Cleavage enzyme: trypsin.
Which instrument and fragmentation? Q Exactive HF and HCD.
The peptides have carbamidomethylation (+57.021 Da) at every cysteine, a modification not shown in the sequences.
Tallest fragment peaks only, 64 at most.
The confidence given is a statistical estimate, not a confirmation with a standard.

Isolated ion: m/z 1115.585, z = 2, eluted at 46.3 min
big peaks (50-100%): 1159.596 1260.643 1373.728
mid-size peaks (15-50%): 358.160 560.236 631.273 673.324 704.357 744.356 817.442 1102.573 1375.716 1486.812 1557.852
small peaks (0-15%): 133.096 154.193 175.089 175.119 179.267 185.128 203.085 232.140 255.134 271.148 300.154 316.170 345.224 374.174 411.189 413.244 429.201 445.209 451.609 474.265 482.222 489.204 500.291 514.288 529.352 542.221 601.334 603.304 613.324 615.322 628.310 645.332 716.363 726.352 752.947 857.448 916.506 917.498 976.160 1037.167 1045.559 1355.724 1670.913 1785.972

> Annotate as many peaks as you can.
y1 175.119
y2 232.140
y3 345.224
y4 474.265
y5 603.304
y6 704.357
y7 817.442
y8 916.506
y9 1045.559
y10 1102.573
y11 1159.596
y12 1260.643
y13 1373.728
y14 1486.812
y15 1557.852
y16 1670.913
y17 1785.972
b2 203.085
b3 316.170
b4 445.209
b5 560.236
b6 673.324
b7 744.356
b8 857.448
y13-H2O 1355.724
b5-H2O 542.221
b7-H2O 726.352
a2 175.089
a7 716.363
IA internal 185.128
DIA internal 300.154
LED internal 358.160
MLE internal 374.174
EDIA internal 429.201
MLED internal 489.204

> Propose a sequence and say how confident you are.
AMLEDIAILTGGEVITEELGR
Confidence: 0.99
Also possible: -

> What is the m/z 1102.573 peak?
The ion observed at m/z 1102.573 is y10. It represents the last 10 residues (GEVITEELGR), charge 1+.

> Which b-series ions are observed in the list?
b2, b3, b4, b5, b6, b7 and b8.

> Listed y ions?
y1, y2, y3, y4, y5, y6, y7, y8, y9, y10, y11, y12, y13, y14, y15, y16 and y17.

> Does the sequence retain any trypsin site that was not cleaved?
No missed cleavages.